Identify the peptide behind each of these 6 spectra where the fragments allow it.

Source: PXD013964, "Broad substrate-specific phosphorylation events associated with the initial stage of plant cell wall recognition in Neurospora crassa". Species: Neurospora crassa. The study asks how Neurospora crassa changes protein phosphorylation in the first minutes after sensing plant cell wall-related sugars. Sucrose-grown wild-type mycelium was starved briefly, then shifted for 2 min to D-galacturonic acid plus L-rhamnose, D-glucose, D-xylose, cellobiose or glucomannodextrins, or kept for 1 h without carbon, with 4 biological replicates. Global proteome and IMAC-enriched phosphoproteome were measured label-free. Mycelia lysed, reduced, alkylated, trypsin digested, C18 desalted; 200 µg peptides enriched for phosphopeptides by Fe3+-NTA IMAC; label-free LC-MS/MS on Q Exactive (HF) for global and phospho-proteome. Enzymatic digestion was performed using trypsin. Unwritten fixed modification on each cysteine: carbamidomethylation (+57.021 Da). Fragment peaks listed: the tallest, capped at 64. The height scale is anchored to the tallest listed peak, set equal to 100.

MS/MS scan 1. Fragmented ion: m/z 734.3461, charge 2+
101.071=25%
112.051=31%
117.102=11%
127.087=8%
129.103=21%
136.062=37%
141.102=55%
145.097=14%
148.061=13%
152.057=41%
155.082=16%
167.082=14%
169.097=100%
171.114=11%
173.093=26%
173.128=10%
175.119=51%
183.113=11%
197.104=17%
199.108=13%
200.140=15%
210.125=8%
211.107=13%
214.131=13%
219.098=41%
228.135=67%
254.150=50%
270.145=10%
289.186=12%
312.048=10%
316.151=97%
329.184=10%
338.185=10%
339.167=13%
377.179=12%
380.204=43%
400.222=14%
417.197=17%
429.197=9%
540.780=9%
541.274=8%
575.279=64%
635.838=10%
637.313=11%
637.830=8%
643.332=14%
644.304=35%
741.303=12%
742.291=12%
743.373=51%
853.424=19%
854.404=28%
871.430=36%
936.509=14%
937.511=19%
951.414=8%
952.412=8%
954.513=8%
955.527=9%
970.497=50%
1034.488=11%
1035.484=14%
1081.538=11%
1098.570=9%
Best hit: ATVQVQVS(ph)PTSDR (confident)
Formula: C57H99N18O25P
Bonds covered: 6 of 12
Neutral mass: 1466.678 Da
Peak labels:
101.071=25% imm(Q)
112.051=31% unknown
117.102=11% unknown
127.087=8% unknown
129.103=21% unknown
136.062=37% unknown
141.102=55% unknown
145.097=14% a(2)
148.061=13% unknown
152.057=41% unknown
155.082=16% b(2)-H2O
167.082=14% unknown
169.097=100% unknown
171.114=11% unknown
173.093=26% b(2)
173.128=10% unknown
175.119=51% y(1)
183.113=11% unknown
197.104=17% unknown
199.108=13% unknown
200.140=15% unknown
210.125=8% unknown
211.107=13% unknown
214.131=13% unknown
219.098=41% unknown
228.135=67% unknown
254.150=50% b(3)-H2O
270.145=10% unknown
289.186=12% unknown
312.048=10% unknown
316.151=97% unknown
329.184=10% internal TVQ
338.185=10% unknown
339.167=13% unknown
377.179=12% y(3)
380.204=43% unknown
400.222=14% b(4)
417.197=17% unknown
429.197=9% unknown
540.780=9% unknown
541.274=8% unknown
575.279=64% y(5)
635.838=10% unknown
637.313=11% unknown
637.830=8% unknown
643.332=14% unknown
644.304=35% y(6)-H3PO4
741.303=12% unknown
742.291=12% y(6)
743.373=51% y(7)-H3PO4
853.424=19% unknown
854.404=28% unknown
871.430=36% y(8)-H3PO4
936.509=14% unknown
937.511=19% unknown
951.414=8% unknown
952.412=8% unknown
954.513=8% unknown
955.527=9% unknown
970.497=50% y(9)-H3PO4
1034.488=11% unknown
1035.484=14% unknown
1081.538=11% unknown
1098.570=9% y(10)-H3PO4

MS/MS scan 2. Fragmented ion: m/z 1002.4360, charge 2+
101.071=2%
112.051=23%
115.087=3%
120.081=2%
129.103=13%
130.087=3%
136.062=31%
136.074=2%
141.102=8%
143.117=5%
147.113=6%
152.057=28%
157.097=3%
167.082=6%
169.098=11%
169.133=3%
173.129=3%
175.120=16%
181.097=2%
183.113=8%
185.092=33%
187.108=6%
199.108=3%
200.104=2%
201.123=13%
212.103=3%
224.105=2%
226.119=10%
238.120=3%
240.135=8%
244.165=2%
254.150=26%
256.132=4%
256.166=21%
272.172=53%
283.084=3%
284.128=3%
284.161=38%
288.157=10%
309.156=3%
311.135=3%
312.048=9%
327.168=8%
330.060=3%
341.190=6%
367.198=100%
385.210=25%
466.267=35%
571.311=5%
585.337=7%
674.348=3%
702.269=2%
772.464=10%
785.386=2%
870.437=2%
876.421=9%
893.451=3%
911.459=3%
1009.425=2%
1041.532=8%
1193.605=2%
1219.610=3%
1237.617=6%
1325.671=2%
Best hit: (ac)-AAVTVSPAAS(ph)PTSTTTS(ph)PR (likely); (ac)-AAVTVSPAASPTS(ph)TTTS(ph)PR (unlikely)
Neutral mass: 2002.857 Da
Peak labels for the first candidate:
101.071=2% unknown
112.051=23% unknown
115.087=3% unknown
120.081=2% unknown
129.103=13% unknown
130.087=3% unknown
136.062=31% unknown
136.074=2% unknown
141.102=8% internal PA-CO
143.117=5% unknown
147.113=6% unknown
152.057=28% unknown
157.097=3% a(2)
167.082=6% b(2)-H2O
169.098=11% internal PA
169.133=3% unknown
173.129=3% internal VT-CO
175.120=16% y(1)
181.097=2% internal PT-H2O
183.113=8% internal VT-H2O
185.092=33% b(2)
187.108=6% internal VS
199.108=3% internal PT
200.104=2% unknown
201.123=13% internal VT
212.103=3% unknown
224.105=2% unknown
226.119=10% unknown
238.120=3% internal SPA-H2O
240.135=8% internal PAA
244.165=2% unknown
254.150=26% unknown
256.132=4% internal SPA
256.166=21% a(3)
272.172=53% y(2)
283.084=3% unknown
284.128=3% unknown
284.161=38% b(3)
288.157=10% internal TVS
309.156=3% unknown
311.135=3% unknown
312.048=9% unknown
327.168=8% internal SPAA
330.060=3% unknown
341.190=6% y(3)-H3PO4
367.198=100% b(4)-H2O
385.210=25% b(4)
466.267=35% b(5)-H2O
571.311=5% b(6)
585.337=7% unknown
674.348=3% unknown
702.269=2% unknown
772.464=10% unknown
785.386=2% unknown
870.437=2% unknown
876.421=9% unknown
893.451=3% unknown
911.459=3% unknown
1009.425=2% unknown
1041.532=8% unknown
1193.605=2% unknown
1219.610=3% unknown
1237.617=6% unknown
1325.671=2% unknown

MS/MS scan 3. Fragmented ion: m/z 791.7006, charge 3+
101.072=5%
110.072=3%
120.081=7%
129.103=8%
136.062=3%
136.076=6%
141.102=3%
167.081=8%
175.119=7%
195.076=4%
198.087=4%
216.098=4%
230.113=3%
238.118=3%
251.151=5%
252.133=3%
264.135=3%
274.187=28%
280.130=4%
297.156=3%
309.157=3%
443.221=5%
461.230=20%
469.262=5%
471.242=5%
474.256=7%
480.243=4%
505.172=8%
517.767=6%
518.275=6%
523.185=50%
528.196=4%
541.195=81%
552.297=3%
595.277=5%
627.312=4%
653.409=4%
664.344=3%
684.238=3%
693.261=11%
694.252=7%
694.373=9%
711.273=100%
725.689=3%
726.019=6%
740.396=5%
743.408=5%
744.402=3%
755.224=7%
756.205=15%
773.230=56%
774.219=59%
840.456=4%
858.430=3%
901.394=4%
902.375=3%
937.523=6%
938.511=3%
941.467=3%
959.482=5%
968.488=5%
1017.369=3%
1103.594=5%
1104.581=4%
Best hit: KADQTLSNTLGGAVDSSSS(ph)PTEK (possible); KADQTLSNTLGGAVDS(ph)SSSPTEK (unlikely); KADQTLSNTLGGAVDSSS(ph)SPTEK (unlikely); KADQTLSNTLGGAVDSS(ph)SSPTEK (unlikely)
Neutral mass: 2372.080 Da
Peak labels for the first candidate:
101.072=5% imm(Q)
110.072=3% unknown
120.081=7% unknown
129.103=8% y(1)-H2O
136.062=3% unknown
136.076=6% unknown
141.102=3% unknown
167.081=8% unknown
175.119=7% unknown
195.076=4% unknown
198.087=4% unknown
216.098=4% unknown
230.113=3% unknown
238.118=3% unknown
251.151=5% unknown
252.133=3% unknown
264.135=3% unknown
274.187=28% unknown
280.130=4% unknown
297.156=3% b(3)-H2O
309.157=3% unknown
443.221=5% b(4)
461.230=20% unknown
469.262=5% unknown
471.242=5% b(9)-H2O++
474.256=7% y(4)
480.243=4% b(9)++
505.172=8% unknown
517.767=6% unknown
518.275=6% unknown
523.185=50% unknown
528.196=4% unknown
541.195=81% unknown
552.297=3% unknown
595.277=5% unknown
627.312=4% unknown
653.409=4% unknown
664.344=3% unknown
684.238=3% unknown
693.261=11% unknown
694.252=7% unknown
694.373=9% unknown
711.273=100% y(6)-NH3
725.689=3% unknown
726.019=6% unknown
740.396=5% unknown
743.408=5% unknown
744.402=3% b(7)
755.224=7% unknown
756.205=15% unknown
773.230=56% unknown
774.219=59% unknown
840.456=4% unknown
858.430=3% b(8)
901.394=4% unknown
902.375=3% unknown
937.523=6% unknown
938.511=3% unknown
941.467=3% b(9)-H2O
959.482=5% b(9)
968.488=5% unknown
1017.369=3% y(9)
1103.594=5% unknown
1104.581=4% unknown

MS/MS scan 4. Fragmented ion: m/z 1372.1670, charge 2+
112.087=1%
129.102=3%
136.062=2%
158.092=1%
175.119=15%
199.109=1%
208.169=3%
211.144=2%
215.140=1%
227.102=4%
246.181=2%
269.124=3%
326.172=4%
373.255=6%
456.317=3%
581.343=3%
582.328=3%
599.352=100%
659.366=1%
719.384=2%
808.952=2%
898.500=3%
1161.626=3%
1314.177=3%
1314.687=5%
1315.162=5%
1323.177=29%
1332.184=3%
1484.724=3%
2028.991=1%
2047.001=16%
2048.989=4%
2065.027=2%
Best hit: NATLAAEQTEGLERPPS(ph)AIDPEVVR (probable)
Formula: C113H188N33O44P
Bonds covered: 6 of 24
Neutral mass: 2742.319 Da
Peak labels:
112.087=1% imm(R-NH3)
129.102=3% unknown
136.062=2% unknown
158.092=1% a(2)
175.119=15% y(1)
199.109=1% internal PE-CO
208.169=3% unknown
211.144=2% unknown
215.140=1% internal TL
227.102=4% internal PE
246.181=2% unknown
269.124=3% b(3)-H2O
326.172=4% internal IDP
373.255=6% y(3)
456.317=3% unknown
581.343=3% y(5)-H2O
582.328=3% y(5)-NH3
599.352=100% y(5)
659.366=1% y(12)-H3PO4++
719.384=2% unknown
808.952=2% unknown
898.500=3% y(8)
1161.626=3% y(11)-H3PO4
1314.177=3% unknown
1314.687=5% unknown
1315.162=5% y(24)++
1323.177=29% precursor-H3PO4++
1332.184=3% unknown
1484.724=3% b(14)
2028.991=1% unknown
2047.001=16% b(20)-H3PO4
2048.989=4% unknown
2065.027=2% unknown

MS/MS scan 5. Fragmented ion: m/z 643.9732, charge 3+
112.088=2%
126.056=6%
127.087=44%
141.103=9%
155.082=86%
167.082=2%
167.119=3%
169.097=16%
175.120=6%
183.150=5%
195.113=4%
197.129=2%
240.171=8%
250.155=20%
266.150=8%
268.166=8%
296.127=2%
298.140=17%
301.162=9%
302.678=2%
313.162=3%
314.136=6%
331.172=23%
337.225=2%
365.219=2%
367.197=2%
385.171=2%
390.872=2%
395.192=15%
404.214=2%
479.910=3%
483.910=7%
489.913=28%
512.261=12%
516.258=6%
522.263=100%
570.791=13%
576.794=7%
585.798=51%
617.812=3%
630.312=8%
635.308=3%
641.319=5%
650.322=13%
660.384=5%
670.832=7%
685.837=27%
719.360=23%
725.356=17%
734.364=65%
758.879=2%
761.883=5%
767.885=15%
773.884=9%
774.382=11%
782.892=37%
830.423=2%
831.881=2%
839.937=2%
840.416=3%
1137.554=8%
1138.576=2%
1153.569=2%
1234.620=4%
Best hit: GPLPPAEPTEQIRDSS(ph)R (possible); GPLPPAEPTEQIRDS(ph)SR (unlikely); GPLPPAEPT(ph)EQIRDSSR (unlikely)
Neutral mass: 1928.898 Da
Peak labels for the first candidate:
112.088=2% imm(R-NH3)
126.056=6% unknown
127.087=44% a(2)
141.103=9% internal PA-CO
155.082=86% b(2)
167.082=2% unknown
167.119=3% internal PP-CO
169.097=16% internal PA
175.120=6% y(1)
183.150=5% unknown
195.113=4% internal PP
197.129=2% unknown
240.171=8% a(3)
250.155=20% b(3)-H2O
266.150=8% internal PPA
268.166=8% b(3)
296.127=2% unknown
298.140=17% internal PAE
301.162=9% unknown
302.678=2% unknown
313.162=3% unknown
314.136=6% unknown
331.172=23% y(3)-H3PO4
337.225=2% a(4)
365.219=2% b(4)
367.197=2% unknown
385.171=2% unknown
390.872=2% unknown
395.192=15% internal PPAE
404.214=2% unknown
479.910=3% unknown
483.910=7% unknown
489.913=28% unknown
512.261=12% unknown
516.258=6% unknown
522.263=100% unknown
570.791=13% unknown
576.794=7% unknown
585.798=51% y(10)-H3PO4++
617.812=3% unknown
630.312=8% unknown
635.308=3% unknown
641.319=5% unknown
650.322=13% y(11)-H3PO4++
660.384=5% unknown
670.832=7% unknown
685.837=27% y(12)-H3PO4++
719.360=23% unknown
725.356=17% unknown
734.364=65% y(13)-H3PO4++
758.879=2% unknown
761.883=5% unknown
767.885=15% unknown
773.884=9% unknown
774.382=11% unknown
782.892=37% y(14)-H3PO4++
830.423=2% unknown
831.881=2% y(14)++
839.937=2% unknown
840.416=3% unknown
1137.554=8% unknown
1138.576=2% unknown
1153.569=2% unknown
1234.620=4% unknown

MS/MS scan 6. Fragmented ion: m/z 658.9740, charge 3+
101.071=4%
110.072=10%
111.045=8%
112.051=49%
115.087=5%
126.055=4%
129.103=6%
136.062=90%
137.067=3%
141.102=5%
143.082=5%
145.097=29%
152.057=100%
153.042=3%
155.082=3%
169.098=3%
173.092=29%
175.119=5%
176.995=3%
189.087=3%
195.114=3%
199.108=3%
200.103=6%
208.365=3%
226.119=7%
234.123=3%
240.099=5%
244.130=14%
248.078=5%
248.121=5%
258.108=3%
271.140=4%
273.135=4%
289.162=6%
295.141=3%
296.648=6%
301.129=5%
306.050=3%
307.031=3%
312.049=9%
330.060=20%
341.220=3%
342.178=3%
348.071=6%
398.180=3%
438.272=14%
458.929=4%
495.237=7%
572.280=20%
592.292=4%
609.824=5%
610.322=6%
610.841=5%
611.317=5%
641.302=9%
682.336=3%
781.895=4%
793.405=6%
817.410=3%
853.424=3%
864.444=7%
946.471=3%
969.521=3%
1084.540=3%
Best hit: TAAAGAAAAHDSLKS(ph)PGENR (probable)
Formula: C77H128N27O32P
Bonds covered: 5 of 19
Neutral mass: 1973.900 Da
Peak labels:
101.071=4% unknown
110.072=10% imm(H)
111.045=8% unknown
112.051=49% unknown
115.087=5% unknown
126.055=4% unknown
129.103=6% unknown
136.062=90% unknown
137.067=3% unknown
141.102=5% unknown
143.082=5% unknown
145.097=29% a(2)
152.057=100% unknown
153.042=3% unknown
155.082=3% b(2)-H2O
169.098=3% unknown
173.092=29% b(2)
175.119=5% y(1)
176.995=3% unknown
189.087=3% unknown
195.114=3% unknown
199.108=3% unknown
200.103=6% internal AAG
208.365=3% unknown
226.119=7% b(3)-H2O
234.123=3% unknown
240.099=5% unknown
244.130=14% b(3)
248.078=5% unknown
248.121=5% unknown
258.108=3% unknown
271.140=4% internal AAAG
273.135=4% unknown
289.162=6% y(2)
295.141=3% unknown
296.648=6% unknown
301.129=5% unknown
306.050=3% unknown
307.031=3% unknown
312.049=9% unknown
330.060=20% unknown
341.220=3% unknown
342.178=3% unknown
348.071=6% unknown
398.180=3% unknown
438.272=14% unknown
458.929=4% unknown
495.237=7% unknown
572.280=20% y(5)
592.292=4% unknown
609.824=5% unknown
610.322=6% unknown
610.841=5% unknown
611.317=5% unknown
641.302=9% y(6)-H3PO4
682.336=3% y(13)-H3PO4++
781.895=4% y(16)-H3PO4++
793.405=6% unknown
817.410=3% y(17)-H3PO4++
853.424=3% unknown
864.444=7% unknown
946.471=3% unknown
969.521=3% y(9)-H3PO4
1084.540=3% y(10)-H3PO4